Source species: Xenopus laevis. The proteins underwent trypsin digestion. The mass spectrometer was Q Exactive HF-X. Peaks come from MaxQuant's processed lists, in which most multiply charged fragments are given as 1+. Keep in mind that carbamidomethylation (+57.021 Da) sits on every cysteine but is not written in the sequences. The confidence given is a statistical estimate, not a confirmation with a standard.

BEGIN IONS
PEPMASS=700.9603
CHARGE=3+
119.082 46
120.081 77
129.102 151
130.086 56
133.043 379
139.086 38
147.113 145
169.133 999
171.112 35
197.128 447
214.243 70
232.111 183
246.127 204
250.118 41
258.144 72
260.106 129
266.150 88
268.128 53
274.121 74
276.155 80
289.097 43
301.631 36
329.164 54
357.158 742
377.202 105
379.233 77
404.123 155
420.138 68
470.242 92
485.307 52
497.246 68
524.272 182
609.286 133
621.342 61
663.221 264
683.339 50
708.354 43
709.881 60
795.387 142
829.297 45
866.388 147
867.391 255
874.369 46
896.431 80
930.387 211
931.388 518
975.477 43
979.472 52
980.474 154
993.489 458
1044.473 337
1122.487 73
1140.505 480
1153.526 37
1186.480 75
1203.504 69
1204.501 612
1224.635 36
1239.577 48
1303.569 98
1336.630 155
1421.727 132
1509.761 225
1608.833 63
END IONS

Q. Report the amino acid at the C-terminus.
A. Lysine (K).

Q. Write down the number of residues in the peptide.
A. The peptide has 18 residues.

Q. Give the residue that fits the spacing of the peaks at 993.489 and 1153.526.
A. The residue matching the gap of 160.037 is cysteine (C) with carbamidomethylation, residue mass 160.031.

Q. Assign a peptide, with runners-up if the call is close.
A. CVCQDPSTCPTSVGEFEK
Match confidence: 99%

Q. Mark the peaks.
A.
y9 993.489
a1 133.043
b5 663.221
a2 232.111
internal CQD 404.123
y1-18 129.102
y1 147.113
y7 795.387
y5 609.286
b2 260.106
y8 896.431
y2 276.155
immonium F 120.081
y2-18 258.144
y9^2 497.246
b3 420.138
y1-17 130.086
b7-18 829.297
y6 708.354
y9-18 975.477
y10 1153.526

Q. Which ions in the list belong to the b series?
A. b2, b3 and b5.

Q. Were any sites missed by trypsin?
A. Count: 0.

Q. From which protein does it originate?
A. SPARC (sparc, P36378), residues 90 to 107 (other genes whose proteins hold it: 1).

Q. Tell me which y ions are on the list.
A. y1, y2, y5, y6, y7, y8, y9 and y10.